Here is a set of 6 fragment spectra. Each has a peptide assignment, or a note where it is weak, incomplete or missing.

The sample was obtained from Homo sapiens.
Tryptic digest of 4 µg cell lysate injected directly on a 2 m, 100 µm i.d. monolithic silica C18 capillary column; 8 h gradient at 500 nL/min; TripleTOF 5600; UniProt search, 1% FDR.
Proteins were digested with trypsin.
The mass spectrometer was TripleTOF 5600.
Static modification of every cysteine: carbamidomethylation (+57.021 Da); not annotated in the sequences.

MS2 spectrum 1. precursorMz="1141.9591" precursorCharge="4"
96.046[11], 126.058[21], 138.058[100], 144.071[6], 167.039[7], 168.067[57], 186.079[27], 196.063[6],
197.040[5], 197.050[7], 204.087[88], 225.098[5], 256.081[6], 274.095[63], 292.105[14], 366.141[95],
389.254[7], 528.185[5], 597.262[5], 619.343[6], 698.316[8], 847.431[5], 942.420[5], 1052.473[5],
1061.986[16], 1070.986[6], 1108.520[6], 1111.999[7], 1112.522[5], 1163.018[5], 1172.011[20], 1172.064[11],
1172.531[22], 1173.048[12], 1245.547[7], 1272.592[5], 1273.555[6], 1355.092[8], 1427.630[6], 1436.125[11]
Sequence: SDAVSHTGNYTCEVTELTR carrying about 2425 Da of N-glycan of unsettled composition
ID confidence: good, 90%
Ions assigned: 389.25 -> y3, 619.34 -> y5, 1108.52 -> y9, 597.26 -> b6, 698.32 -> b7, 168.07 -> oxonium HexNAc-2H2O, 186.08 -> oxonium HexNAc-H2O, 204.09 -> oxonium HexNAc, 274.10 -> oxonium NeuAc-H2O, 292.11 -> oxonium NeuAc, 366.14 -> oxonium HexHexNAc, 528.19 -> oxonium Hex2HexNAc, 1172.01 -> Y1 2+, 1273.56 -> Y2 2+, 225.10 -> internal-SH

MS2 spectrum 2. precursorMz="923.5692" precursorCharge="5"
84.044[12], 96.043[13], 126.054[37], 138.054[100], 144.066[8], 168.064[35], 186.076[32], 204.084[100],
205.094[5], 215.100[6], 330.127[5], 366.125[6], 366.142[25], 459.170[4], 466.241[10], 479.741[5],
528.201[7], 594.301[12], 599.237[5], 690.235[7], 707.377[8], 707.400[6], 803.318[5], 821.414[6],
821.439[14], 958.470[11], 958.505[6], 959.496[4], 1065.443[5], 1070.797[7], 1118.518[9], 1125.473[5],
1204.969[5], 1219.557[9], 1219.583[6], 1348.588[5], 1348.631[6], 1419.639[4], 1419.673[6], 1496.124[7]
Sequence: unknown

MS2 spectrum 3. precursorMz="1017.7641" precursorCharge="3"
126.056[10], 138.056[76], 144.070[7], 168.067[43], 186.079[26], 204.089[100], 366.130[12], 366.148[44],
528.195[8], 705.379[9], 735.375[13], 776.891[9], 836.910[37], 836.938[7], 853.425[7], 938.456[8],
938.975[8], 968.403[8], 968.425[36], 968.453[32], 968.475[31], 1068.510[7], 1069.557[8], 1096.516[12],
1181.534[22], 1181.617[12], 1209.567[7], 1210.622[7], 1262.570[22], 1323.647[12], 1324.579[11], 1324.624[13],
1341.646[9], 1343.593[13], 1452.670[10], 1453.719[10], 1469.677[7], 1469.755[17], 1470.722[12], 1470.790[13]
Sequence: GRDIYTFDGALN(HexNAc3Hex6)K
ID confidence: good, 90%
Precursor error: -5.1 ppm
Bonds covered: 4 of 12
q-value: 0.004
Source protein: Leukocyte surface antigen CD47 (CD47, Q08722)
Ions assigned: 853.43 -> b7, 968.45 -> b8, 1096.52 -> b10, 1323.65 -> b12, 1068.51 -> a10, 138.06 -> oxonium HexNAc fragment, 168.07 -> oxonium HexNAc-2H2O, 186.08 -> oxonium HexNAc-H2O, 204.09 -> oxonium HexNAc, 528.20 -> oxonium Hex2HexNAc, 735.38 -> Y0 2+, 836.91 -> Y1 2+, 938.46 -> Y2 2+, 1181.53 -> Y5 2+, 1469.76 -> Y0

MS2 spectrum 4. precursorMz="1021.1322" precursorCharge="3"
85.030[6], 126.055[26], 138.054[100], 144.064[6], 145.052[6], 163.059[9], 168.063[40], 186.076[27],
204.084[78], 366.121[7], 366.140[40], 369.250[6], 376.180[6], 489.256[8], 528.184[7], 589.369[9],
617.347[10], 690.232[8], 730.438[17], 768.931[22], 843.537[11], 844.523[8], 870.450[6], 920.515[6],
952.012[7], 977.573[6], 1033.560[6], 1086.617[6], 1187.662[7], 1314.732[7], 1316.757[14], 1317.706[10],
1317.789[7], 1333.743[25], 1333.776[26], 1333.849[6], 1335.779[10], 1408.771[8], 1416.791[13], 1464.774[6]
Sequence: KLDFIILNETK with an N-glycan of about 1728 Da, composition not settled
ID confidence: good, 90%
Ions assigned: 977.57 -> y8, 730.44 -> b6, 843.54 -> b7, 1086.62 -> b9, 1187.66 -> b10, 138.05 -> oxonium HexNAc fragment, 144.06 -> oxonium HexNAc fragment, 168.06 -> oxonium HexNAc-2H2O, 186.08 -> oxonium HexNAc-H2O, 204.08 -> oxonium HexNAc, 366.14 -> oxonium HexHexNAc, 528.18 -> oxonium Hex2HexNAc, 768.93 -> Y1 2+, 1333.78 -> Y0

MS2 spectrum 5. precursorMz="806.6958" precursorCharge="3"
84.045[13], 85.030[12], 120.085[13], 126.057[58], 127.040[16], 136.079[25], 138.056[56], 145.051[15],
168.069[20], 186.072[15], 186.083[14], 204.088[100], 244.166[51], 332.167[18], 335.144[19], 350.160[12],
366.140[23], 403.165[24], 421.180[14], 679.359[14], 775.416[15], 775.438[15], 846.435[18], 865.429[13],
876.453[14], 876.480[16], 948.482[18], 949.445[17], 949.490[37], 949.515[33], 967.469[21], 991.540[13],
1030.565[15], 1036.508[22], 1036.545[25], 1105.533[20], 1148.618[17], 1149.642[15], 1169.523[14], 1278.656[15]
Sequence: no peptide assigned

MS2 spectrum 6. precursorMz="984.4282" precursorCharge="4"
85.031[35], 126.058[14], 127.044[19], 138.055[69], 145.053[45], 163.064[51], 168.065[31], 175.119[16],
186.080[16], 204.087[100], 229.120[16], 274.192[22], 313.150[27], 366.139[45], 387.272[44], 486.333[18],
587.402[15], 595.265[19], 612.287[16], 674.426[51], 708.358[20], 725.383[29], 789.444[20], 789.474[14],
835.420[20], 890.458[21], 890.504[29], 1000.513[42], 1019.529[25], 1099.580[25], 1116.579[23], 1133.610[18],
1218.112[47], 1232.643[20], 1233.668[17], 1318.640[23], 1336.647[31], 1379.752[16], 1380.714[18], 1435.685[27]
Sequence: LDAPTNLQFVNETDSTVLVR, glycosylated (about 1703 Da of glycan, composition uncertain)
ID confidence: good, 90%
Ions assigned: 175.12 -> y1, 274.19 -> y2, 387.27 -> y3, 486.33 -> y4, 674.43 -> y6, 789.44 -> y7, 890.50 -> y8, 1019.53 -> y9, 1232.64 -> y11, 229.12 -> b2, 612.29 -> b6, 725.38 -> b7, 1000.51 -> b9, 1099.58 -> b10, 595.27 -> b6-NH3, 708.36 -> b7-NH3, 835.42 -> b8-H2O, 138.06 -> oxonium HexNAc fragment, 168.07 -> oxonium HexNAc-2H2O, 204.09 -> oxonium HexNAc, 366.14 -> oxonium HexHexNAc, 1116.58 -> Y0 2+, 1218.11 -> Y1 2+, 313.15 -> internal-PTN